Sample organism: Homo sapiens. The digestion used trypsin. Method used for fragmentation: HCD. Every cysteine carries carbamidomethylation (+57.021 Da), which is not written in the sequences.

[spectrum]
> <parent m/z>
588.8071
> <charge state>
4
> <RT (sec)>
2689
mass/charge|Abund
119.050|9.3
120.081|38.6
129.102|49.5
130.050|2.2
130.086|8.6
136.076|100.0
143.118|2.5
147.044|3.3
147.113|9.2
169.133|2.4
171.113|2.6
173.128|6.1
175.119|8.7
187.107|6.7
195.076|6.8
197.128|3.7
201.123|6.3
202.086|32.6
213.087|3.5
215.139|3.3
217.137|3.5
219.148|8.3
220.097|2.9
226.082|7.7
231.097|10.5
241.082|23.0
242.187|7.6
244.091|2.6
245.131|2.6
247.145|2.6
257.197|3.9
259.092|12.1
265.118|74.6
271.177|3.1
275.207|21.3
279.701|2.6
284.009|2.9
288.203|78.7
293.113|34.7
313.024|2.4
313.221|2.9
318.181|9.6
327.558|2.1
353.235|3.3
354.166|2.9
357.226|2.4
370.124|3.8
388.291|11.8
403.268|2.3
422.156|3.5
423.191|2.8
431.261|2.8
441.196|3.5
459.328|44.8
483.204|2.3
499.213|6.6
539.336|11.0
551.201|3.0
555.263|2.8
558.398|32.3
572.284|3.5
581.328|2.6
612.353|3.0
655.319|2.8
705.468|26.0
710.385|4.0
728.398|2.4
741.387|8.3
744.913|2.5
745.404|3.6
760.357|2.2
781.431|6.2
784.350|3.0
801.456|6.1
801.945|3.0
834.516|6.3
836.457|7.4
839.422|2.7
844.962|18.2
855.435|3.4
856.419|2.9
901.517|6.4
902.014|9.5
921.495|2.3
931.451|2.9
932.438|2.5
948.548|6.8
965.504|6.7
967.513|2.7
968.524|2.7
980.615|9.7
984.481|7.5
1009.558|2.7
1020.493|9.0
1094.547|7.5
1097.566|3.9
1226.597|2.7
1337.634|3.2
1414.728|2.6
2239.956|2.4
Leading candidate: (+42.01)-YEEEVALRATAENEFVALKK
Confidence in the match: 90%
Mods: acetylation on the N-terminus
Precursor error: -0.7 ppm
Explained intensity: 40%
Bond coverage: 9 of 19
Annotated peaks: 147.113 -> y1 | 275.207 -> y2 | 388.291 -> y3 | 459.328 -> y4 | 558.398 -> y5 | 279.701 -> y5++ | 705.468 -> y6 | 353.235 -> y6++ | 834.516 -> y7 | 948.548 -> y8 | 1009.558 -> y18++ | 129.102 -> y1-H2O | 130.086 -> y1-NH3 | 257.197 -> y2-H2O | 1094.547 -> b19-H2O++ | 313.221 -> int(ALK) | 318.181 -> int(FVA) | 431.261 -> int(FVAL) | 120.081 -> imm. F | 136.076 -> imm. Y